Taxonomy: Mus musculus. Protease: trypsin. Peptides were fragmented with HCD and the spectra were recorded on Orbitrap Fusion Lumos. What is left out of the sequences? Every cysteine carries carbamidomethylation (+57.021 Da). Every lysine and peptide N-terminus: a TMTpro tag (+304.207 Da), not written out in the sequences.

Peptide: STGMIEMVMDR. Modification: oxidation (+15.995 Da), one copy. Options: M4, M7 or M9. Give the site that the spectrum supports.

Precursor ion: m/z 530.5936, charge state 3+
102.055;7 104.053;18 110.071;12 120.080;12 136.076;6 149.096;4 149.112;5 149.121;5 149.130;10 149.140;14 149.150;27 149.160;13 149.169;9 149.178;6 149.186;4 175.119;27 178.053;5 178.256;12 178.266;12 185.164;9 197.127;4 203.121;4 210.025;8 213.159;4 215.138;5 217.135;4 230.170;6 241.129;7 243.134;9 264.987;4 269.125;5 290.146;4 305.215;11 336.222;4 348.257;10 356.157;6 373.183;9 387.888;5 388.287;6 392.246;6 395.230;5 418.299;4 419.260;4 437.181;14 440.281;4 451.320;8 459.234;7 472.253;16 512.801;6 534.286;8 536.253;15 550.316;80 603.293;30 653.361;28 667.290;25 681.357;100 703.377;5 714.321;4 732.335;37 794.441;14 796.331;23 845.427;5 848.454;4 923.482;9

Judged by y3+ at 437.181 and y4+ at 536.253, the fit is to M9 and not to M7. Supporting ion data: y5+ at 667.290, b4+ at 681.357 and y6+ at 796.331. Fit: M9, not M4. It sits on M9: STGMIEMVM[Oxidation]DR.

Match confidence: 99%
Ion assignments: imm. E (102.055) | imm. M (104.053) | y1+ (175.119) | int(IE-CO) (215.138) | int(IE) (243.134) | y2+ (290.146) | tag ion (305.215) | y3-CH4SO+ (373.183) | b1+ (392.246) | y3+ (437.181) | y4-CH4SO+ (472.253) | y4+ (536.253) | b3+ (550.316) | y5-CH4SO+ (603.293) | a4+ (653.361) | y5+ (667.290) | b4+ (681.357) | y6-CH4SO+ (732.335) | b5+ (794.441) | y6+ (796.331) | b6+ (923.482)